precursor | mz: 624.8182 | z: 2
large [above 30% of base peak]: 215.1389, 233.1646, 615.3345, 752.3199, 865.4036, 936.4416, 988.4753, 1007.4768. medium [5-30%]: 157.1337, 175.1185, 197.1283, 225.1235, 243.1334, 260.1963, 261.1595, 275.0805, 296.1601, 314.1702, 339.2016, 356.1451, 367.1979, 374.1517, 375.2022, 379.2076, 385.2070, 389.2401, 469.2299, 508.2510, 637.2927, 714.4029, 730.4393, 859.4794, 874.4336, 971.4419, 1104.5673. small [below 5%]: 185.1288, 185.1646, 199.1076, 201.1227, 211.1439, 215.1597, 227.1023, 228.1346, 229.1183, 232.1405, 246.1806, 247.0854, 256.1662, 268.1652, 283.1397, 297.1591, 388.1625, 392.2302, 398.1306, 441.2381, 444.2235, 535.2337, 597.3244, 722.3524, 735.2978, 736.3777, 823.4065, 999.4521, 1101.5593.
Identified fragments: 260.1963 -> y2 +LK, 389.2401 -> y3 +E, 615.3345 -> y5 +PE, 714.4029 -> y6 +V, 874.4336 -> y7 +C[Carbamidomethyl], 988.4753 -> y8 +N, 1101.5593 -> y9 +L, 261.1595 -> b2 +FL, 375.2022 -> b3 +N, 535.2337 -> b4 +C[Carbamidomethyl], 597.3244 -> y5-18, 233.1646 -> a2, 356.1451 -> int PEE, 374.1517 -> int NC[Carbamidomethyl]V, 388.1625 -> int LNC[Carbamidomethyl], 469.2299 -> int PEEL
Putative peptide: FLNC[Carbamidomethyl]VPEELK
Est. probability: 99%
Modified residues: carbamidomethylation on C4 | Chemical formula: C56H89N13O17S | Monoisotopic mass: 1247.6220 Da | Precursor mass error: -0.1 ppm | Intensity explained: 39% | Bonds covered: 7 of 9 | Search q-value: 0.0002 | Species: Aquifex aeolicus | Measured neutral mass: 1247.622 Da | Order not shown by the fragments: P6-E7, L9-K10
Probable second peptide in the scan: EIAAIDEEFGR, 2+, precursor 625.30. Ions: 175.1185 -> y1, 232.1405 -> y2, 243.1334 -> b2, 314.1702 -> b3, 379.2076 -> y3, 385.2070 -> b4, 508.2510 -> y4, 637.2927 -> y5, 752.3199 -> y6, 865.4036 -> y7, 936.4416 -> y8, 1007.4768 -> y9

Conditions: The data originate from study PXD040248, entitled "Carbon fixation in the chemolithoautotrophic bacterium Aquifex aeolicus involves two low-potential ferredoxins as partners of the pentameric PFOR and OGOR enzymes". Taxon: Aquifex aeolicus. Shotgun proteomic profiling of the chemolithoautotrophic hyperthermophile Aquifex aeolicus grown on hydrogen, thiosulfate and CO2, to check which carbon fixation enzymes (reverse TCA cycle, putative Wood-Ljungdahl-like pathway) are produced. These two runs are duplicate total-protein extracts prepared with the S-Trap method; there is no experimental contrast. Sample details: strain: VF5; material: cells; medium: SME mineral medium with thiosulfate under H2/CO2; time: late exponential phase; extract: total protein extract (5% SDS), S-Trap digestion. Protease for the digest: trypsin. MS2 spectra: HCD, acquired on Q Exactive.